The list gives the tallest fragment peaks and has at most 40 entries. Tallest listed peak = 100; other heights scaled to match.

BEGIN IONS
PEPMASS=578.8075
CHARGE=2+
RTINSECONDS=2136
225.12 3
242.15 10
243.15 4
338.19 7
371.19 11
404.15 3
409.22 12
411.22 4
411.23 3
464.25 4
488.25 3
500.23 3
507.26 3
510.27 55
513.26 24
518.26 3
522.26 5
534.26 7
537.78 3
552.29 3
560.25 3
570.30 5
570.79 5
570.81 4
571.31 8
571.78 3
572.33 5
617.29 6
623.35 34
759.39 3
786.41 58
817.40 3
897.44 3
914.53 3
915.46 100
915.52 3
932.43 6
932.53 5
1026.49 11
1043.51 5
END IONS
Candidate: LQEYITAYR
Estimated confidence: very strong, 99%
Formula: C53H81N13O16
Precursor mass error: +6.9 ppm
Bond coverage: 6 of 8
Neutral mass: 1155.600 Da
Ions assigned:
m/z 409.22: y3
m/z 510.27: y4
m/z 623.35: y5
m/z 786.41: y6
m/z 915.46: y7
m/z 1043.51: y8
m/z 522.26: y8 2+
m/z 242.15: b2
m/z 371.19: b3
m/z 534.26: b4
m/z 897.44: y7-H2O
m/z 1026.49: y8-NH3
m/z 513.26: y8-H2O 2+
m/z 225.12: b2-NH3
m/z 570.30: precursor-NH3 2+
m/z 570.79: precursor-NH3 2+ isotope

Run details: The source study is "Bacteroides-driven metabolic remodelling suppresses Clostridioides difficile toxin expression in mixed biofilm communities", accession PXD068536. Species: Phocaeicola dorei CL02T00C15. The peptides result from digestion with trypsin. These spectra were measured on timsTOF Pro.